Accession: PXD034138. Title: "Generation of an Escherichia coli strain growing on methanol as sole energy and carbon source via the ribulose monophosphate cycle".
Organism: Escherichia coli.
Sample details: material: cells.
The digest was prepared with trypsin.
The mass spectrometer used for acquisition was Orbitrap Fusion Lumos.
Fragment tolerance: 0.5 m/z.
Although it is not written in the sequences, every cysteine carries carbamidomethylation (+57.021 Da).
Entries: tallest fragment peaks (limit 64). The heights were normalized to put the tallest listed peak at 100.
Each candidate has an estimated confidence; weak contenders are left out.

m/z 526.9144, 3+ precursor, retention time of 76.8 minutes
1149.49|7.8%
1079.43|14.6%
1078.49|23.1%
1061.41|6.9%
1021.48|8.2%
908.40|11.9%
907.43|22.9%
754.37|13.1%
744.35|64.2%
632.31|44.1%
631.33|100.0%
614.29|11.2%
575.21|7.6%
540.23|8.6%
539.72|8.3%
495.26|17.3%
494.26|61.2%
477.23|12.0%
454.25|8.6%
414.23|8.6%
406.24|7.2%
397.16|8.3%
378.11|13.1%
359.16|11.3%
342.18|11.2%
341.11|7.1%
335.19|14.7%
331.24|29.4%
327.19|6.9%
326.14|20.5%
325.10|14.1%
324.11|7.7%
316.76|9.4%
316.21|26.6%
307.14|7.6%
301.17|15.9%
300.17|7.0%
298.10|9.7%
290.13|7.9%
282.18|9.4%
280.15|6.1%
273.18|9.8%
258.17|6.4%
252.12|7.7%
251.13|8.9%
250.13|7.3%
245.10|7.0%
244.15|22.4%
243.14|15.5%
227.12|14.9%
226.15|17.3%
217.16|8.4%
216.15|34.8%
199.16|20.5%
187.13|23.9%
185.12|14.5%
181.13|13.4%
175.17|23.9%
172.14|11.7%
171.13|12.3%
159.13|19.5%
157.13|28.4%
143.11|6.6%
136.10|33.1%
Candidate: NEDAAGNYIHYGVR, almost certain, 99%
Modified residues: none | Elemental formula: C68H99N21O23 | Mass error: -0.6 ppm | Matched intensity: 62% | Backbone bonds with an ion: 11 of 13 | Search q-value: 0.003 | Protein's organism: Escherichia coli | Neutral mass: 1577.721 Da | Specificity: one end was not made by the enzyme
What each peak is:
* 136.10 = immonium Y
* 157.13 = y1-H2O
* 175.17 = y1
* 216.15 = a2
* 226.15 = b2-H2O
* 244.15 = b2
* 316.21 = y5(2+)
* 331.24 = y3
* 341.11 = b3-H2O
* 342.18 = b3-NH3
* 359.16 = b3
* 454.25 = y7(2+)
* 477.23 = y4-NH3
* 494.26 = y4
* 495.26 = y4 iso1
* 539.72 = y9(2+)
* 575.21 = y10(2+)
* 614.29 = y5-NH3
* 631.33 = y5
* 632.31 = y5 iso1
* 744.35 = y6
* 907.43 = y7
* 908.40 = y7 iso1
* 1021.48 = y8
* 1078.49 = y9
* 1079.43 = y9 iso1
* 1149.49 = y10